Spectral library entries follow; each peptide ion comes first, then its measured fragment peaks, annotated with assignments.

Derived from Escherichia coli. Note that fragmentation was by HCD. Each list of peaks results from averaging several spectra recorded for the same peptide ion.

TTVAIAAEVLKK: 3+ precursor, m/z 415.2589
Masse 120.073, Int. 4
Masse 120.081, Int. 65
Masse 127.086, Int. 5
Masse 128.107, Int. 4
Masse 129.102, Int. 100 y1-H2O
Masse 130.050, Int. 4
Masse 130.065, Int. 10
Masse 130.087, Int. 67 y1-NH3
Masse 133.043, Int. 7
Masse 136.076, Int. 22
Masse 142.086, Int. 6
Masse 142.110, Int. 46
Masse 143.118, Int. 26
Masse 146.060, Int. 12
Masse 147.113, Int. 32 y1
Masse 157.097, Int. 12
Masse 157.134, Int. 47
Masse 158.092, Int. 10
Masse 169.133, Int. 5
Masse 170.105, Int. 12
Masse 171.113, Int. 16
Masse 173.129, Int. 28
Masse 175.107, Int. 12 a2
Masse 175.120, Int. 41
Masse 183.113, Int. 6
Masse 185.091, Int. 12 b2-H2O
Masse 185.165, Int. 7
Masse 187.108, Int. 12
Masse 187.145, Int. 12
Masse 197.129, Int. 11
Masse 199.108, Int. 7
Masse 199.180, Int. 10
Masse 201.086, Int. 5
Masse 201.124, Int. 15
Masse 202.108, Int. 6
Masse 203.102, Int. 12 b2
Masse 207.113, Int. 8
Masse 215.140, Int. 9
Masse 216.123, Int. 11
Masse 223.611, Int. 6
Masse 226.120, Int. 4
Masse 228.133, Int. 5
Masse 229.118, Int. 4
Masse 232.617, Int. 13
Masse 240.135, Int. 5
Masse 242.187, Int. 8
Masse 246.614, Int. 9
Masse 253.166, Int. 14
Masse 258.091, Int. 4
Masse 267.182, Int. 5
Masse 270.192, Int. 6
Masse 272.124, Int. 7
Masse 274.187, Int. 6
Masse 275.208, Int. 9 y2
Masse 284.161, Int. 6 b3-H2O
Masse 288.203, Int. 5
Masse 300.156, Int. 9
Masse 344.978, Int. 7
Masse 351.204, Int. 4
Masse 355.163, Int. 5
Masse 361.221, Int. 4
Masse 371.194, Int. 10
Masse 372.658, Int. 7
Masse 379.634, Int. 4
Masse 388.292, Int. 8 y3
Masse 403.229, Int. 5
Masse 436.231, Int. 6
Masse 448.216, Int. 5
Masse 450.274, Int. 4
Masse 461.284, Int. 9
Masse 473.320, Int. 5
Masse 487.361, Int. 10 y4
Masse 492.222, Int. 4
Masse 507.136, Int. 6
Masse 530.270, Int. 5
Masse 532.248, Int. 5
Masse 535.301, Int. 9
Masse 543.162, Int. 5
Masse 543.325, Int. 6
Masse 547.285, Int. 4
Masse 561.333, Int. 7
Masse 569.221, Int. 5
Masse 587.354, Int. 4
Masse 588.344, Int. 5
Masse 590.329, Int. 7
Masse 595.206, Int. 6
Masse 613.213, Int. 10
Masse 616.400, Int. 7 y5
Masse 631.223, Int. 8
Masse 643.359, Int. 8
Masse 645.357, Int. 4
Masse 682.367, Int. 9
Masse 687.438, Int. 14 y6
Masse 703.371, Int. 6
Masse 719.340, Int. 8
Masse 758.476, Int. 26 y7
Masse 806.404, Int. 7
Masse 871.561, Int. 9 y8
Masse 942.600, Int. 6 y9
Masse 966.429, Int. 7
Posterior probability: 0.99

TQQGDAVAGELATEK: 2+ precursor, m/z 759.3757
Masse 112.050, Int. 16
Masse 115.087, Int. 6
Masse 116.017, Int. 8
Masse 119.081, Int. 100
Masse 120.080, Int. 8
Masse 129.066, Int. 17
Masse 129.102, Int. 26 y1-H2O
Masse 130.086, Int. 13 y1-NH3
Masse 133.043, Int. 32
Masse 136.062, Int. 10
Masse 136.076, Int. 10
Masse 140.070, Int. 5
Masse 141.066, Int. 6
Masse 143.118, Int. 6
Masse 144.011, Int. 7
Masse 147.113, Int. 28 y1
Masse 152.057, Int. 6
Masse 153.065, Int. 5
Masse 155.081, Int. 6
Masse 158.092, Int. 10
Masse 160.054, Int. 8
Masse 161.038, Int. 13
Masse 169.061, Int. 11
Masse 170.092, Int. 6
Masse 171.076, Int. 5
Masse 175.119, Int. 23
Masse 178.050, Int. 8
Masse 178.064, Int. 57
Masse 181.061, Int. 19
Masse 186.087, Int. 15
Masse 195.076, Int. 48
Masse 198.087, Int. 12
Masse 202.118, Int. 8 a2
Masse 212.103, Int. 19 b2-H2O
Masse 213.087, Int. 9 b2-NH3
Masse 230.113, Int. 92 b2
Masse 239.114, Int. 5
Masse 240.097, Int. 15 int(AGE-H2O)
Masse 240.135, Int. 6
Masse 244.094, Int. 9 int(GDA)
Masse 247.140, Int. 6
Masse 256.129, Int. 6
Masse 257.124, Int. 7
Masse 258.108, Int. 16 int(AGE)
Masse 258.145, Int. 18 y2-H2O
Masse 271.087, Int. 8
Masse 272.069, Int. 12
Masse 276.155, Int. 13 y2
Masse 280.093, Int. 6
Masse 283.103, Int. 10
Masse 284.088, Int. 18
Masse 284.123, Int. 6
Masse 289.096, Int. 24
Masse 297.119, Int. 7
Masse 300.155, Int. 11 int(GEL)
Masse 301.114, Int. 20 int(QGD)
Masse 327.129, Int. 14
Masse 341.145, Int. 7 b3-NH3
Masse 354.140, Int. 7
Masse 355.124, Int. 23
Masse 358.171, Int. 11 b3
Masse 372.151, Int. 9 int(QGDA)
Masse 375.202, Int. 5
Masse 376.128, Int. 10
Masse 377.203, Int. 37 y3
Masse 379.206, Int. 8
Masse 397.207, Int. 5
Masse 412.144, Int. 14
Masse 426.198, Int. 11
Masse 430.230, Int. 8 y4-H2O
Masse 442.228, Int. 6
Masse 448.240, Int. 28 y4
Masse 454.189, Int. 11
Masse 483.182, Int. 8
Masse 525.230, Int. 9
Masse 560.284, Int. 16
Masse 561.324, Int. 22 y5
Masse 577.309, Int. 48
Masse 582.252, Int. 7
Masse 601.262, Int. 6 b6
Masse 635.817, Int. 11 y13-H2O++
Masse 690.365, Int. 5 y6
Masse 740.370, Int. 17
Masse 747.388, Int. 33 y7
Masse 811.408, Int. 24
Masse 818.424, Int. 59 y8
Masse 917.492, Int. 22 y9
Masse 926.435, Int. 13
Masse 988.530, Int. 16 y10
Masse 1040.479, Int. 12
Masse 1041.479, Int. 12
Masse 1103.551, Int. 8 y11
Masse 1142.536, Int. 9
Masse 1160.579, Int. 27 y12
Masse 1228.556, Int. 18
Masse 1229.558, Int. 23
Masse 1270.620, Int. 5 y13-H2O
Masse 1271.611, Int. 16 y13-NH3
Masse 1272.595, Int. 6 y13-NH3 iso1
Masse 1288.638, Int. 15 y13
Posterior probability: 0.99

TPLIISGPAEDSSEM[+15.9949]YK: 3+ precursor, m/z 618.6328
Masse 110.070, Int. 9
Masse 120.080, Int. 20
Masse 129.101, Int. 15 y1-H2O
Masse 136.074, Int. 13 immonium Y
Masse 147.112, Int. 18 y1
Masse 155.080, Int. 11 int(GP)
Masse 169.096, Int. 11 int(PA)
Masse 175.118, Int. 19
Masse 178.319, Int. 85
Masse 183.111, Int. 29
Masse 211.106, Int. 15
Masse 211.143, Int. 12 int(PL)
Masse 227.064, Int. 15
Masse 228.133, Int. 15
Masse 298.137, Int. 15 int(PAE)
Masse 310.174, Int. 23 y2
Masse 312.189, Int. 40 b3
Masse 324.224, Int. 18 int(PLI)
Masse 332.702, Int. 12
Masse 339.162, Int. 27
Masse 396.185, Int. 15
Masse 397.278, Int. 21 a4
Masse 413.166, Int. 12 int(PAED)
Masse 425.272, Int. 44 b4
Masse 457.209, Int. 20 y3
Masse 475.257, Int. 14
Masse 538.354, Int. 36 b5
Masse 551.315, Int. 26
Masse 586.246, Int. 27 y4
Masse 604.306, Int. 18
Masse 609.275, Int. 22 y5-CH4SO
Masse 634.849, Int. 32
Masse 635.349, Int. 33
Masse 664.396, Int. 100 b7-H2O
Masse 673.279, Int. 46 y5
Masse 682.405, Int. 88 b7
Masse 696.316, Int. 34 y6-CH4SO
Masse 760.311, Int. 64 y6
Masse 811.338, Int. 40 y7-CH4SO
Masse 832.446, Int. 19
Masse 850.493, Int. 31 b9
Masse 857.331, Int. 14 y7-H2O
Masse 875.337, Int. 80 y7
Masse 940.384, Int. 19 y8-CH4SO
Masse 986.371, Int. 17 y8-H2O
Masse 1004.383, Int. 35 y8
Masse 1010.508, Int. 17
Masse 1072.566, Int. 16
Masse 1073.565, Int. 18
Masse 1075.407, Int. 20 y9
Posterior probability: 0.98

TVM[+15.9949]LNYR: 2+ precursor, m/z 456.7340
Masse 101.071, Int. 13
Masse 102.055, Int. 8
Masse 104.053, Int. 6 immonium M
Masse 110.072, Int. 32
Masse 112.087, Int. 6 immonium R-NH3
Masse 113.071, Int. 6
Masse 115.087, Int. 4
Masse 116.071, Int. 4
Masse 120.081, Int. 14
Masse 127.087, Int. 4
Masse 128.107, Int. 6
Masse 129.066, Int. 5
Masse 129.102, Int. 39
Masse 130.087, Int. 18
Masse 136.076, Int. 25 immonium Y
Masse 141.066, Int. 3
Masse 141.102, Int. 7
Masse 143.118, Int. 5
Masse 147.113, Int. 21
Masse 155.082, Int. 9
Masse 155.118, Int. 8
Masse 156.077, Int. 4
Masse 157.097, Int. 2
Masse 157.109, Int. 2 y1-H2O
Masse 157.134, Int. 9
Masse 158.093, Int. 9 y1-NH3
Masse 159.077, Int. 5
Masse 166.087, Int. 5
Masse 169.098, Int. 5
Masse 169.134, Int. 10
Masse 171.113, Int. 6
Masse 173.092, Int. 2
Masse 173.129, Int. 100 a2
Masse 175.119, Int. 45 y1
Masse 183.113, Int. 7 b2-H2O
Masse 183.149, Int. 3
Masse 185.092, Int. 3
Masse 185.129, Int. 3
Masse 185.165, Int. 2
Masse 186.124, Int. 3
Masse 187.072, Int. 3
Masse 187.108, Int. 3
Masse 187.144, Int. 2
Masse 197.129, Int. 8
Masse 199.071, Int. 2
Masse 199.108, Int. 3
Masse 199.180, Int. 7
Masse 200.140, Int. 9
Masse 201.124, Int. 18 b2
Masse 204.135, Int. 5
Masse 211.108, Int. 3
Masse 211.144, Int. 3
Masse 215.140, Int. 3
Masse 218.150, Int. 3
Masse 219.113, Int. 4
Masse 223.156, Int. 3
Masse 226.119, Int. 5
Masse 228.135, Int. 5
Masse 233.131, Int. 7
Masse 240.135, Int. 3
Masse 244.166, Int. 2
Masse 247.110, Int. 3
Masse 250.120, Int. 4
Masse 251.151, Int. 3
Masse 254.150, Int. 5
Masse 258.145, Int. 3
Masse 261.126, Int. 2
Masse 266.150, Int. 2
Masse 311.172, Int. 6
Masse 321.156, Int. 6 y2-NH3
Masse 324.677, Int. 6
Masse 338.183, Int. 6 y2
Masse 348.159, Int. 3 b3
Masse 374.211, Int. 5
Masse 385.256, Int. 9
Masse 418.172, Int. 3
Masse 435.200, Int. 8 y3-NH3
Masse 452.226, Int. 11 y3
Masse 565.311, Int. 27 y4
Masse 575.295, Int. 7
Masse 600.347, Int. 6
Masse 621.325, Int. 14
Masse 631.321, Int. 5
Masse 648.347, Int. 72 y5-CH4SO
Masse 712.345, Int. 17 y5
Masse 747.416, Int. 4 y6-CH4SO
Masse 773.392, Int. 5
Posterior probability: 0.99